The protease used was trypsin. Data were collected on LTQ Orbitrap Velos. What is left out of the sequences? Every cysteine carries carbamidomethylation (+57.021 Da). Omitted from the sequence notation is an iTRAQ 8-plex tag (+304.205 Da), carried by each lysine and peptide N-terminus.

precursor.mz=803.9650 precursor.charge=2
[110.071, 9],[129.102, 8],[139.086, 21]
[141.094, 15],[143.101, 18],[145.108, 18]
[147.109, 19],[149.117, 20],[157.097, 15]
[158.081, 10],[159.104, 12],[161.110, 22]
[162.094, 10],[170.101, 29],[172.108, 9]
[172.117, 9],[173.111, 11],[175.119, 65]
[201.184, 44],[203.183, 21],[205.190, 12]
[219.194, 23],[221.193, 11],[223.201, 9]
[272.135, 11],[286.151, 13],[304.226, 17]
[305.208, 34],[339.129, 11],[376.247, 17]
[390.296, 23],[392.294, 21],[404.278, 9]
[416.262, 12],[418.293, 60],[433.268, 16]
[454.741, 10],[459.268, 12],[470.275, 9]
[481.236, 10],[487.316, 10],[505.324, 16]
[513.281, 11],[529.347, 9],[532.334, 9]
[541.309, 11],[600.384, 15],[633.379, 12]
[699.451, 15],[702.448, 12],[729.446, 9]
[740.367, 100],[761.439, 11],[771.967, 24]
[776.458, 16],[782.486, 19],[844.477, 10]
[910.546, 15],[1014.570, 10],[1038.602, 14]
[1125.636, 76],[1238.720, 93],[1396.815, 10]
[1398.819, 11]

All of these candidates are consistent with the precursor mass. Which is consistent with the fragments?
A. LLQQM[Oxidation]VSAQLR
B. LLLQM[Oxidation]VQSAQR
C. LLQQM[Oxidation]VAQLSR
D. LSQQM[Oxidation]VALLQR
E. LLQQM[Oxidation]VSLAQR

LSQQM[Oxidation]VALLQR, choice D. b and y ions that find a matching peak: 3 for A, 2 for B, 2 for C, 9 for D and 2 for E.

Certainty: 0.99
Labelled peaks: 175.119 = y1; 286.151 = y2-NH3; 390.296 = a1; 416.262 = y3; 418.293 = b1; 487.316 = b2-H2O; 505.324 = b2; 529.347 = y4; 600.384 = y5; 633.379 = b3; 699.451 = y6; 761.439 = b4; 771.967 = parent-CH4SO²⁺; 782.486 = y7-CH4SO; 844.477 = b5-CH4SO; 910.546 = y8-CH4SO; 1038.602 = y9-CH4SO; 1125.636 = y10-CH4SO